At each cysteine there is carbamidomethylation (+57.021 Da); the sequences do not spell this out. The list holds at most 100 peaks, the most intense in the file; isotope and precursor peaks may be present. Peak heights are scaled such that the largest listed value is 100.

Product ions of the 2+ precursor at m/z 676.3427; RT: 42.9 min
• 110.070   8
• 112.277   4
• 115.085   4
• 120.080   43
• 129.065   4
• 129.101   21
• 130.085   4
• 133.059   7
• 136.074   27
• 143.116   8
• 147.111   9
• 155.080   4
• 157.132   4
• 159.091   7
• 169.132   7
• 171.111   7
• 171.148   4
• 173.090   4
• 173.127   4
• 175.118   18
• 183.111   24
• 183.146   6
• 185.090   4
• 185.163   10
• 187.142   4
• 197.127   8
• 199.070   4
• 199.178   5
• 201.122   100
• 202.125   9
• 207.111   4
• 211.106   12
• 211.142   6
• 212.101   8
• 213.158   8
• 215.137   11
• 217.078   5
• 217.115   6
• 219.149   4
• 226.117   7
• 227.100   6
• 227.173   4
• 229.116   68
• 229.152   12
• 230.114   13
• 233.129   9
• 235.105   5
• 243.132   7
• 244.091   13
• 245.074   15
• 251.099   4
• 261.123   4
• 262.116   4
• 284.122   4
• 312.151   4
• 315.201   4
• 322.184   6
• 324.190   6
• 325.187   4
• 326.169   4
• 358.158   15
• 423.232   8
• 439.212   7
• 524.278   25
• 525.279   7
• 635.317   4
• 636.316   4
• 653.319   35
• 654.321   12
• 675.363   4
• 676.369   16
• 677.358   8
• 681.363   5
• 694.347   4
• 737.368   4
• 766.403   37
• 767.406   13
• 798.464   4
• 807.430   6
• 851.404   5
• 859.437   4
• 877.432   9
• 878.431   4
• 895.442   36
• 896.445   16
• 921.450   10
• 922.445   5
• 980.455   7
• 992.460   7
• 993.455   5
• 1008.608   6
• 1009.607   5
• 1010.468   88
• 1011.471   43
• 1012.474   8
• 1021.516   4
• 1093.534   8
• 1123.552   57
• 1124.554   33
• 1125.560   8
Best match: EVIDELETTFR - high, 99%
Modified residues: none | Calculated monoisotopic mass: 1350.6667 Da | Mass error: +3.1 ppm | Intensity explained: 65% | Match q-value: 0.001 | Neutral mass: 1350.671 Da | Specificity: one end was not made by the enzyme | Stretches of unproven order: E1-V2
Assignments:
175.118 y1 +R
322.184 y2 +F
423.232 y3 +T
524.278 y4 +T
653.319 y5 +E
766.403 y6 +L
895.442 y7 +E
1010.468 y8 +D
1123.552 y9 +I
229.116 b2 +EV
877.432 y7-H2O
992.460 y8-H2O
211.106 b2-H2O
324.190 b3-H2O
439.212 b4-H2O
201.122 a2
185.163 internal VI-CO
213.158 internal VI
215.137 internal EL-CO
217.078 internal DE-CO
243.132 internal EL
245.074 internal DE
358.158 internal IDE
120.080 imm. F
202.125 a2 iso1
525.279 y4 iso1
654.321 y5 iso1
767.406 y6 iso1
878.431 y7-H2O iso1
896.445 y7 iso1
993.455 y8-H2O iso1
1011.471 y8 iso1
1012.474 y8 iso2
1124.554 y9 iso1
1125.560 y9 iso2

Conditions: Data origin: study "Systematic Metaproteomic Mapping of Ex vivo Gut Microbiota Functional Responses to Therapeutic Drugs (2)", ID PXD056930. Experimental condition: organism: human gut metagenome; material: feces (ex vivo cultured gut microbiota). Cleavage enzyme: trypsin. Fragment spectra were generated by HCD and measured on Orbitrap Exploris 480.